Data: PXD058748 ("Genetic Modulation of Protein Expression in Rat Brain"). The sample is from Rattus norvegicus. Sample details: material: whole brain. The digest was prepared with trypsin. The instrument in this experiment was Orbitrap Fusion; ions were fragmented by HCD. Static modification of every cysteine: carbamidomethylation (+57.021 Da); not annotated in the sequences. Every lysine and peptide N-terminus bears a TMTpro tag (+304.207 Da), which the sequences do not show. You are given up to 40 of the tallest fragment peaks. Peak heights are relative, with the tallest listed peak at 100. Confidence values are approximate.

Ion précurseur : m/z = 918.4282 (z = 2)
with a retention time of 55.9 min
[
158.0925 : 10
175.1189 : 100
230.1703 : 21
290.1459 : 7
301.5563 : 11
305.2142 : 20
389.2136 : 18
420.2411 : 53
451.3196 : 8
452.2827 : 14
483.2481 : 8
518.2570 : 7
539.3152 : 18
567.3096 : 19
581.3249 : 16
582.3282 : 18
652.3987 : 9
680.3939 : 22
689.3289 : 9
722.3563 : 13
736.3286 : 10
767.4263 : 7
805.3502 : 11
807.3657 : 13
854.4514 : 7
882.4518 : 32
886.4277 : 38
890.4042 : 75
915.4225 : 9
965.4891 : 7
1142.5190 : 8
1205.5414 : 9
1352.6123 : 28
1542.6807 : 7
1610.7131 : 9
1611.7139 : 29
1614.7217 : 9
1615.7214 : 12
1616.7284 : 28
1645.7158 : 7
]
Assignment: DFLSDM[Oxidation]AMSEVDR, 0.99
Modifications: oxidation on M6
Elemental formula: C70[13C]7H123N17[15N]2O28S2
Cleavages seen: 11 of 12
Protein: Ras/Rap GTPase-activating protein SynGAP (Syngap1, Q9QUH6)
Species: Rattus norvegicus
Neutral mass: 1834.842 Da
What each peak is:
[
158.0925 : 10 (y1-NH3)
175.1189 : 100 (y1)
230.1703 : 21 (?)
290.1459 : 7 (y2)
301.5563 : 11 (?)
305.2142 : 20 (whole tag)
389.2136 : 18 (y3)
420.2411 : 53 (b1)
451.3196 : 8 (?)
452.2827 : 14 (?)
483.2481 : 8 (?)
518.2570 : 7 (y4)
539.3152 : 18 (a2)
567.3096 : 19 (b2)
581.3249 : 16 (?)
582.3282 : 18 (?)
652.3987 : 9 (a3)
680.3939 : 22 (b3)
689.3289 : 9 (?)
722.3563 : 13 (?)
736.3286 : 10 (y6)
767.4263 : 7 (b4)
805.3502 : 11 (?)
807.3657 : 13 (y7)
854.4514 : 7 (?)
882.4518 : 32 (b5)
886.4277 : 38 (precursor-CH4SO²⁺)
890.4042 : 75 (y8-CH4SO)
915.4225 : 9 (?)
965.4891 : 7 (b6-CH4SO)
1142.5190 : 8 (?)
1205.5414 : 9 (y11-CH4SO)
1352.6123 : 28 (y12-CH4SO)
1542.6807 : 7 (?)
1610.7131 : 9 (?)
1611.7139 : 29 (?)
1614.7217 : 9 (?)
1615.7214 : 12 (?)
1616.7284 : 28 (?)
1645.7158 : 7 (?)
]